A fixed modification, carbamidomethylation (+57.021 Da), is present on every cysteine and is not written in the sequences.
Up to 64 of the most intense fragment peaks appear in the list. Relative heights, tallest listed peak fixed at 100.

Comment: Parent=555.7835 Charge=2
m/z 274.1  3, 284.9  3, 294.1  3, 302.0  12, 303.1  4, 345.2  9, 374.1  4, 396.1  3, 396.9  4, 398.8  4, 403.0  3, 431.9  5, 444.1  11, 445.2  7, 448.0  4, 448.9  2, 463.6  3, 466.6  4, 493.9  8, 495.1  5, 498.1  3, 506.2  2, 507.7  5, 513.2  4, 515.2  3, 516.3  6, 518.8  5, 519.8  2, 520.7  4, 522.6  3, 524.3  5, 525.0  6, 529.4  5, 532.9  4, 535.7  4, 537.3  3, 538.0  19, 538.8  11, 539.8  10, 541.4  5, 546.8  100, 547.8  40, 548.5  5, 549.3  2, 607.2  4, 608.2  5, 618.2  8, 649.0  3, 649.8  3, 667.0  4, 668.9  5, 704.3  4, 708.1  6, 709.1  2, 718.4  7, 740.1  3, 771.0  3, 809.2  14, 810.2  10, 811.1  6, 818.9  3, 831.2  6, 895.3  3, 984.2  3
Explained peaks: 302.0 -> b2; 345.2 -> y3; 403.0 -> b3; 444.1 -> y4; 546.8 -> precursor-H2O^2; 607.2 -> y5; 667.0 -> b5; 809.2 -> y7; 810.2 -> y7 M+1
Call: WDTTYVAVR
Match probability: 99%
Formula: C51H75N13O15 | Theoretical neutral mass: 1109.5506 Da | Mass error: +1.7 ppm | Matched intensity: 37% | Bond coverage: 5 of 8 | Neutral mass: 1109.552 Da | Residues the ladder does not order: W1-D2, A7-R9

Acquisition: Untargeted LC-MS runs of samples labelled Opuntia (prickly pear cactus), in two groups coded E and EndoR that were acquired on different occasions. Proteolysis was carried out with trypsin. Fragmentation technique: CID. Fragments were measured at unit resolution, so match them within 0.5 m/z.